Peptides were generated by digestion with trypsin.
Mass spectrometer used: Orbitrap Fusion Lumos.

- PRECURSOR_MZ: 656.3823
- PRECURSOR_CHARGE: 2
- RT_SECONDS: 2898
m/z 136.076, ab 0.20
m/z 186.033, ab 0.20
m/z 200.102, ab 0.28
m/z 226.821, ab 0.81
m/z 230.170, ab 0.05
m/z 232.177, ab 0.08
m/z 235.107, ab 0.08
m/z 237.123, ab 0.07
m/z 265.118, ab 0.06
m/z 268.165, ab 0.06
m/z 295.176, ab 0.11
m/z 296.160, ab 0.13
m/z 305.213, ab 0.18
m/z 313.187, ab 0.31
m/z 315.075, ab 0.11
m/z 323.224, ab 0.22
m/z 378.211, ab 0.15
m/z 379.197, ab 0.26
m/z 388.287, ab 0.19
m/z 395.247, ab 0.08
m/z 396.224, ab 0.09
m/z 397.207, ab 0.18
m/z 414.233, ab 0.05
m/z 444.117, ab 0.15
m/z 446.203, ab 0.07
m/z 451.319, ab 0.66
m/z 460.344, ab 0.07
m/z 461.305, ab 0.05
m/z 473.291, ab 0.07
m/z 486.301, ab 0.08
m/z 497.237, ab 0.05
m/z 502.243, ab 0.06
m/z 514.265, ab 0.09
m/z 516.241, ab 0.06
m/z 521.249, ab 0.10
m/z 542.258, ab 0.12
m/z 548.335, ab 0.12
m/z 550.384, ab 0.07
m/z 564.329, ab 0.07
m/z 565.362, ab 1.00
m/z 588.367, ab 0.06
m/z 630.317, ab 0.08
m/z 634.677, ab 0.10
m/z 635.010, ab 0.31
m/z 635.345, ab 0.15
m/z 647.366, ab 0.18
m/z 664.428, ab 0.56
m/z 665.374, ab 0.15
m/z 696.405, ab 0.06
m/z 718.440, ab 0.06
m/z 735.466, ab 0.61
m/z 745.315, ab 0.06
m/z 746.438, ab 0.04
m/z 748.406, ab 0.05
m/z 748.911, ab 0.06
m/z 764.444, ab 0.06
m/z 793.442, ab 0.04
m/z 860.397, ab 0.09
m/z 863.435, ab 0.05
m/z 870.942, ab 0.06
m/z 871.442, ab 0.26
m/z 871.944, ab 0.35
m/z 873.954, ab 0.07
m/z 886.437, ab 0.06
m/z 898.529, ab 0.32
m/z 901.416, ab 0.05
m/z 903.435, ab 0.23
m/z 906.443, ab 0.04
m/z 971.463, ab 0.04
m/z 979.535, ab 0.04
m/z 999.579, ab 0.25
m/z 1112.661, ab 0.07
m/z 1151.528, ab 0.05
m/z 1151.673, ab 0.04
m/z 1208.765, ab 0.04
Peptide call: QALTYAVNK[+304.2071] [confident, 99%]
PTMs: a TMTpro tag on K9
Error: -1.4 ppm
Explained intensity: 47%
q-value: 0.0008
Order taken from the database: Q1-A2
What each peak is:
mz,ion
565.362,y2
451.319,y1
735.466,y4
664.428,y3
898.529,y5
313.187,b3
200.102,b2
999.579,y6
136.076,Imm-Y
305.213,tag ion
397.207,b4-17
296.160,b3-17
548.335,y2-17
295.176,b3-18
396.224,b4-18
630.317,b6-18
235.107,internal YA
1112.661,y7
237.123,internal TY-28
718.440,y4-17
265.118,internal TY
414.233,b4